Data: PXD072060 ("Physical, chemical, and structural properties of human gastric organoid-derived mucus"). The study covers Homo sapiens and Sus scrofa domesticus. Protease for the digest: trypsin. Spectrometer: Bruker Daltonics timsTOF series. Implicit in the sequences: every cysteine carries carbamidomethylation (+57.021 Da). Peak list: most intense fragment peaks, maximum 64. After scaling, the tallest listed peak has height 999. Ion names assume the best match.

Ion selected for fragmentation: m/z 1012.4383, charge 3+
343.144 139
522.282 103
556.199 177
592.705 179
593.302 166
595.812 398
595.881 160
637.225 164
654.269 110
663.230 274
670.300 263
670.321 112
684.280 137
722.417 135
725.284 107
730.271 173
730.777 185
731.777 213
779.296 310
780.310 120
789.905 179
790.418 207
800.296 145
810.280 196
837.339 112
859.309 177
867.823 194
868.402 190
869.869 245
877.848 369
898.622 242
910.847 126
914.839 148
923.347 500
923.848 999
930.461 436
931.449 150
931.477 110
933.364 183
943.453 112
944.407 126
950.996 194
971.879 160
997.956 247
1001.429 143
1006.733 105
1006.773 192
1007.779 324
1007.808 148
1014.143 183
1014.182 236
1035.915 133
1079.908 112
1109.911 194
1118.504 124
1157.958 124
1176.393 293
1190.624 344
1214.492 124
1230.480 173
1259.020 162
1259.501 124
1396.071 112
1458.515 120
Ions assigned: 595.812 (y11^2+); 637.225 (b11^2+); 663.230 (b6); 670.300 (int. PGQVCQ); 779.296 (b14^2+); 800.296 (b7); 859.309 (b15^2+); 914.839 (b16-NH3^2+); 923.347 (b16^2+); 923.848 (b16^2+ 13C); 930.461 (y17^2+); 971.879 (b17^2+); 1006.773 (p-NH3^3+); 1079.908 (b19^2+); 1118.504 (y20^2+); 1157.958 (b21^2+); 1176.393 (b10); 1190.624 (y11); 1214.492 (b22^2+); 1458.515 (b13)
Call: GMACQDHSCEPGQVCQPSEGVLSCITK
Reliability: 90%
Mods: only the fixed ones | Formula: C120H195N37O45S5 | Precursor error: +7.2 ppm | Intensity explained: 42% | Backbone bonds with an ion: 12 of 26 | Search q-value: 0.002 | Observed mass: 3034.293 Da